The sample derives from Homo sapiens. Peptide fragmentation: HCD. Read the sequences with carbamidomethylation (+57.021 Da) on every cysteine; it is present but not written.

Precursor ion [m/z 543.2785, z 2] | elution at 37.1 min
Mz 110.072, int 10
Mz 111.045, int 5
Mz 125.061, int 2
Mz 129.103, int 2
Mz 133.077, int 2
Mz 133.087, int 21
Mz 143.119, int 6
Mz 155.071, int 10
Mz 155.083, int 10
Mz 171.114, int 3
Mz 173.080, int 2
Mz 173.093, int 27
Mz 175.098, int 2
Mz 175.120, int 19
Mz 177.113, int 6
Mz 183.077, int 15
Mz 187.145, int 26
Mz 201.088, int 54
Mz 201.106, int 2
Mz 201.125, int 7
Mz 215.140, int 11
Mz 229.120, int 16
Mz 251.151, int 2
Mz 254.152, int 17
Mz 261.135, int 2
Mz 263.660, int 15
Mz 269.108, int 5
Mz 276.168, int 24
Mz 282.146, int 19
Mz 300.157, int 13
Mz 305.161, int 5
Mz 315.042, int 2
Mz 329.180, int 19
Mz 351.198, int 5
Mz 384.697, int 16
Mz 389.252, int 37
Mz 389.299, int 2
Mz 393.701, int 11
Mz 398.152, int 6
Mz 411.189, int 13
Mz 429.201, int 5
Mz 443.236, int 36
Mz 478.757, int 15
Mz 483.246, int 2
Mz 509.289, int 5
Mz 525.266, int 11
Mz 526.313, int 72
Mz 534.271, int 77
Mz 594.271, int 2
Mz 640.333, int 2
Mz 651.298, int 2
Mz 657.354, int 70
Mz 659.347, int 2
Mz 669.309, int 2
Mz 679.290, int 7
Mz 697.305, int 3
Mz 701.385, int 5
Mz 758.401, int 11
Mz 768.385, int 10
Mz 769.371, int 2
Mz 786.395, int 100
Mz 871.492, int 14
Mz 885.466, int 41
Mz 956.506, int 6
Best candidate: EAVEMHLTR
Assignment confidence: 99%
Calculated mass: 1084.5335 Da
Matched intensity: 85%
Taxon: Homo sapiens
Precursor neutral mass: 1084.542 Da
Identified fragments:
Mz 110.072, int 10, id immonium H
Mz 111.045, int 5, id n/a
Mz 125.061, int 2, id n/a
Mz 129.103, int 2, id n/a
Mz 133.077, int 2, id n/a
Mz 133.087, int 21, id n/a
Mz 143.119, int 6, id internal-AV-CO
Mz 155.071, int 10, id n/a
Mz 155.083, int 10, id n/a
Mz 171.114, int 3, id internal-AV
Mz 173.080, int 2, id n/a
Mz 173.093, int 27, id a2
Mz 175.098, int 2, id n/a
Mz 175.120, int 19, id y1
Mz 177.113, int 6, id n/a
Mz 183.077, int 15, id b2-H2O
Mz 187.145, int 26, id internal-LT-CO
Mz 201.088, int 54, id b2
Mz 201.106, int 2, id n/a
Mz 201.125, int 7, id internal-VE-CO
Mz 215.140, int 11, id internal-LT
Mz 229.120, int 16, id internal-VE
Mz 251.151, int 2, id internal-HL
Mz 254.152, int 17, id n/a
Mz 261.135, int 2, id n/a
Mz 263.660, int 15, id y4 2+
Mz 269.108, int 5, id internal-MH
Mz 276.168, int 24, id y2
Mz 282.146, int 19, id b3-H2O
Mz 300.157, int 13, id b3
Mz 305.161, int 5, id n/a
Mz 315.042, int 2, id n/a
Mz 329.180, int 19, id y5 2+
Mz 351.198, int 5, id n/a
Mz 384.697, int 16, id y6-H2O 2+
Mz 389.252, int 37, id y3
Mz 389.299, int 2, id n/a
Mz 393.701, int 11, id y6 2+
Mz 398.152, int 6, id internal-EMH
Mz 411.189, int 13, id b4-H2O
Mz 429.201, int 5, id b4
Mz 443.236, int 36, id y7 2+
Mz 478.757, int 15, id y8 2+
Mz 483.246, int 2, id n/a
Mz 509.289, int 5, id y4-NH3
Mz 525.266, int 11, id n/a
Mz 526.313, int 72, id y4
Mz 534.271, int 77, id precursor-H2O 2+
Mz 594.271, int 2, id n/a
Mz 640.333, int 2, id y5-NH3
Mz 651.298, int 2, id n/a
Mz 657.354, int 70, id y5
Mz 659.347, int 2, id n/a
Mz 669.309, int 2, id a6
Mz 679.290, int 7, id b6-H2O
Mz 697.305, int 3, id b6
Mz 701.385, int 5, id n/a
Mz 758.401, int 11, id n/a
Mz 768.385, int 10, id y6-H2O
Mz 769.371, int 2, id y6-NH3
Mz 786.395, int 100, id y6
Mz 871.492, int 14, id n/a
Mz 885.466, int 41, id y7
Mz 956.506, int 6, id y8